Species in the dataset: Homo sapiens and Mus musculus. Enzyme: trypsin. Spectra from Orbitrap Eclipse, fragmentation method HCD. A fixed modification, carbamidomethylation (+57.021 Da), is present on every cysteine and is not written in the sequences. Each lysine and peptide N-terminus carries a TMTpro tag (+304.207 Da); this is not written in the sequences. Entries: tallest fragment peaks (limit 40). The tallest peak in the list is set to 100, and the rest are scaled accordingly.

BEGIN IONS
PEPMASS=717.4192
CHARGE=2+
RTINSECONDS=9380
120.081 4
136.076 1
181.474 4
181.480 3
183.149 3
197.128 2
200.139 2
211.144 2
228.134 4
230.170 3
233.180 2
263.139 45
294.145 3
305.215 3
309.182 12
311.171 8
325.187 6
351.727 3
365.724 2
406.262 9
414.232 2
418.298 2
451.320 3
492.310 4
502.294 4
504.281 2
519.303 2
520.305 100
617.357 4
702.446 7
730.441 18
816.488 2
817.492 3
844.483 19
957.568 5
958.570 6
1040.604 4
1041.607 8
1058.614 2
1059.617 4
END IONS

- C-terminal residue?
  F (phenylalanine).

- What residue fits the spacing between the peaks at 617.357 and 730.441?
  Gap: 113.084 | Match: leucine or isoleucine (L/I) | Residue mass: 113.084

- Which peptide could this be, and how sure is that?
  TNPLNITLPF
Confidence in the match: 99%

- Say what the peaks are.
  m/z 120.081: imm. F
m/z 183.149: internal PL-CO
m/z 200.139: internal LN-CO
m/z 211.144: internal PL
m/z 228.134: internal LN
m/z 263.139: y2+
m/z 305.215: tag ion
m/z 325.187: internal NPL
m/z 406.262: b1+
m/z 492.310: a2+
m/z 502.294: b2-H2O+
m/z 520.305: b2+
m/z 617.357: b3+
m/z 702.446: a4+
m/z 730.441: b4+
m/z 816.488: a5+
m/z 844.483: b5+
m/z 957.568: b6+
m/z 958.570: b6+ M+1
m/z 1040.604: b7-H2O+
m/z 1058.614: b7+

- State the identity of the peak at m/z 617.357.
  m/z 617.357 = b3+; the first 3 residues (TNP), charge 1+.

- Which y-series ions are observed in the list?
  y2.

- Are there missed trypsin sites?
  None were missed.